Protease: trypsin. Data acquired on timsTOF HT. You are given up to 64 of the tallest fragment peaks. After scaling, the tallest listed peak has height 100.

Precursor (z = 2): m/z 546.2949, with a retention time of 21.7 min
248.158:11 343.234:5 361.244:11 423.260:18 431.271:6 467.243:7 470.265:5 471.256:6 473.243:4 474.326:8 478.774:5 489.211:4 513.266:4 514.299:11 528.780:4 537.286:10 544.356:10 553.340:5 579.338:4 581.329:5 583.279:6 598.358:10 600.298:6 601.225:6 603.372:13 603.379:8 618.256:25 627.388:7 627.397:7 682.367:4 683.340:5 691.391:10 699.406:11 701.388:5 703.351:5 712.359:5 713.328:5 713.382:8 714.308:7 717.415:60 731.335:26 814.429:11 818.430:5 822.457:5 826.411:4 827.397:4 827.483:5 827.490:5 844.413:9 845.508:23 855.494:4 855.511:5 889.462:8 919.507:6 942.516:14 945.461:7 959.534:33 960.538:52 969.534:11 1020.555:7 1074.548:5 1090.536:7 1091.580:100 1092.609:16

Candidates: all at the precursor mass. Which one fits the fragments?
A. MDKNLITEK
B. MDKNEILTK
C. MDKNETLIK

MDKNEILTK, candidate B. The matched b and y ions number 8 for A, 14 for B and 10 for C.

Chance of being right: 99%
Interpreted peaks:
| m/z | ion |
|---|---|
| 248.158 | y2 |
| 343.234 | y3-18 |
| 361.244 | y3 |
| 423.260 | y7^2+ |
| 473.243 | b8^2+ |
| 474.326 | y4 |
| 489.211 | b4 |
| 537.286 | p-18^2+ |
| 601.225 | b5-17 |
| 603.372 | y5 |
| 618.256 | b5 |
| 699.406 | y6-18 |
| 713.328 | b6-18 |
| 714.308 | b6-17 |
| 717.415 | y6 |
| 731.335 | b6 |
| 826.411 | b7-18 |
| 827.397 | b7-17 |
| 827.490 | y7-18 |
| 844.413 | b7 |
| 845.508 | y7 |
| 942.516 | y8-18 |
| 945.461 | b8 |
| 960.538 | y8 |
| 1091.580 | p |